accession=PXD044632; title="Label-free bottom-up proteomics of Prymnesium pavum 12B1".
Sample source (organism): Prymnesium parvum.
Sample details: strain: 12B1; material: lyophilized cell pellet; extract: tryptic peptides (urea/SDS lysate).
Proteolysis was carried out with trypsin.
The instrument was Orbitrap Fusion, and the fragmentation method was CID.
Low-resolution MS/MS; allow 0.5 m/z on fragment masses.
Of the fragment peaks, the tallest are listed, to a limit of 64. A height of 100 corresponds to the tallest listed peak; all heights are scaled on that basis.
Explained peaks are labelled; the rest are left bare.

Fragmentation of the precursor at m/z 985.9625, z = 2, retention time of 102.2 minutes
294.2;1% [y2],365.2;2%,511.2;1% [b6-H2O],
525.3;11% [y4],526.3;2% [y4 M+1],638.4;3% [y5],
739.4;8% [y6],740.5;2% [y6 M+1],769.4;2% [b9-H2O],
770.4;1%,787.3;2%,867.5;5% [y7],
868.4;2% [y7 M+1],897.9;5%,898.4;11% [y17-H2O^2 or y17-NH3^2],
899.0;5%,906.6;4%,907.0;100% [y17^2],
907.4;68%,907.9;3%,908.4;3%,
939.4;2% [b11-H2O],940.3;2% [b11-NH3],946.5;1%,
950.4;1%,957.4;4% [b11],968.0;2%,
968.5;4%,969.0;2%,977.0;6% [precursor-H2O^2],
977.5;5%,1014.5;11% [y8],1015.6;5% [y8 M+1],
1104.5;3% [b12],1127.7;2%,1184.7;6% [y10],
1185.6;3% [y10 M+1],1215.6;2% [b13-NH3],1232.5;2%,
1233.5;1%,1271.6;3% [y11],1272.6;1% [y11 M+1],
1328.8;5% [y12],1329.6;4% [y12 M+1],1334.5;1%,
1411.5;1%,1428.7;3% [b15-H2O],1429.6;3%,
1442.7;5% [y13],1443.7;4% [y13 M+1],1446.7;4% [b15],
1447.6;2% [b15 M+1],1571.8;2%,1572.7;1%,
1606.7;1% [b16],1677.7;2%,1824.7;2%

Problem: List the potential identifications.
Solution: ASPGSENGSGLFQTIC[+57.0215]AFK (99%)

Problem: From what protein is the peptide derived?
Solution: Phosphoribulokinase, chloroplastic (PRK, Q24LS8), residues 345 to 363 (not unique: other genes encoding it, 1).